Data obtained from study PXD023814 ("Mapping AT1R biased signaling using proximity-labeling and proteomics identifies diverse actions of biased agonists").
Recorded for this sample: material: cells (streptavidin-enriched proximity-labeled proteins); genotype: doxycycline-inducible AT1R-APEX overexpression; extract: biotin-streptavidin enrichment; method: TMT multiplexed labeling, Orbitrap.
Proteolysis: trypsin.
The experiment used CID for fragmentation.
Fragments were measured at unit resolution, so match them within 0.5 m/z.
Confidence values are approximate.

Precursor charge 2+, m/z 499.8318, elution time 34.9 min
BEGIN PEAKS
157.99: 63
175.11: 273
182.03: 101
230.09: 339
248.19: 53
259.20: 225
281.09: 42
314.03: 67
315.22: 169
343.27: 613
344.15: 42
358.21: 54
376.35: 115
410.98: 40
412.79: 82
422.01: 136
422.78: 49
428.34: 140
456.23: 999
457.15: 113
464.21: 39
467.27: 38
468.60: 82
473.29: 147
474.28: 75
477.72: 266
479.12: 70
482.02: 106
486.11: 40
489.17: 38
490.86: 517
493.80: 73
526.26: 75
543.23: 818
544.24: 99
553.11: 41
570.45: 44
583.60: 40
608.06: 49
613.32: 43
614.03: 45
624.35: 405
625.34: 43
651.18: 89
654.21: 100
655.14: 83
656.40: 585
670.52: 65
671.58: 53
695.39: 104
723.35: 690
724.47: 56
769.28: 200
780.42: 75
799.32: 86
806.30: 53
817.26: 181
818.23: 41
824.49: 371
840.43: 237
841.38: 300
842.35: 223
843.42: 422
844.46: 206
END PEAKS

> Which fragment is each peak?
175.11 = y1 +R | 543.23 = y5 | 656.40 = y6 +I | 343.27 = b1 +[TMT6plex]-L | 456.23 = b2 +I | 624.35 = b4 +PA | 723.35 = b5 +V | 824.49 = b6 +T | 157.99 = y1-NH3 | 358.21 = y3-NH3 | 526.26 = y5-NH3 | 315.22 = a1 | 428.34 = a2 | 490.86 = precursor-H2O(2+) | 457.15 = b2 iso1 | 544.24 = y5 iso1 | 625.34 = b4 iso1 | 724.47 = b5 iso1

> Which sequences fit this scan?
* [TMT6plex]-LIPAVTR	confident, 99%